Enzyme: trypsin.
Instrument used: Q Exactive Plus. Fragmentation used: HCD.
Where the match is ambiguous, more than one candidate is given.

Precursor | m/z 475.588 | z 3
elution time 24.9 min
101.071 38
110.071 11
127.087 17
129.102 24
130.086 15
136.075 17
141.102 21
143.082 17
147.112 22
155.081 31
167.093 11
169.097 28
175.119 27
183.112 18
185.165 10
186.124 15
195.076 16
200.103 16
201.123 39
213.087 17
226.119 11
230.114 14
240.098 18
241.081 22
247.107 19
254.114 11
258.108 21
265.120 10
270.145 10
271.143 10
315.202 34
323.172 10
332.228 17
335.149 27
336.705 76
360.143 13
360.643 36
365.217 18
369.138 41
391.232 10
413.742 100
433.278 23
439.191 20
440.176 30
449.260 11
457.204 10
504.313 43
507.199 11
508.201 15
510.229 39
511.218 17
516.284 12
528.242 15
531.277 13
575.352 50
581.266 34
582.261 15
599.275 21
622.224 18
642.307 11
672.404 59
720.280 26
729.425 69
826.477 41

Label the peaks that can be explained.
147.112 -> y(1), 332.228 -> y(2), 433.278 -> y(3), 504.313 -> y(4), 575.352 -> y(5), 672.404 -> y(6), 336.705 -> y(6)++, 729.425 -> y(7), 365.217 -> y(7)++, 826.477 -> y(8), 413.742 -> y(8)++, 449.260 -> y(9)++, 258.108 -> b(2), 457.204 -> b(4), 528.242 -> b(5), 599.275 -> b(6), 129.102 -> y(1)-H2O, 130.086 -> y(1)-NH3, 315.202 -> y(2)-NH3, 240.098 -> b(2)-H2O, 241.081 -> b(2)-NH3, 369.138 -> b(3)-NH3, 439.191 -> b(4)-H2O, 440.176 -> b(4)-NH3, 510.229 -> b(5)-H2O, 511.218 -> b(5)-NH3, 581.266 -> b(6)-H2O, 101.071 -> a(1), 230.114 -> a(2), 127.087 -> int PG-CO, 141.102 -> int AP-CO, 143.082 -> int AA, 155.081 -> int PG, 169.097 -> int AP, 200.103 -> int QA, 226.119 -> int APG, 323.172 -> int APGP

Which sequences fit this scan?
1. QEQAAAPGPAATK[Carbamidomethyl]K: 90%

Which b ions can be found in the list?
b2, b4, b5 and b6.

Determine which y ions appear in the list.
y1, y2, y3, y4, y5, y6, y7, y8 and y9.

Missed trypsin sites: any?
No.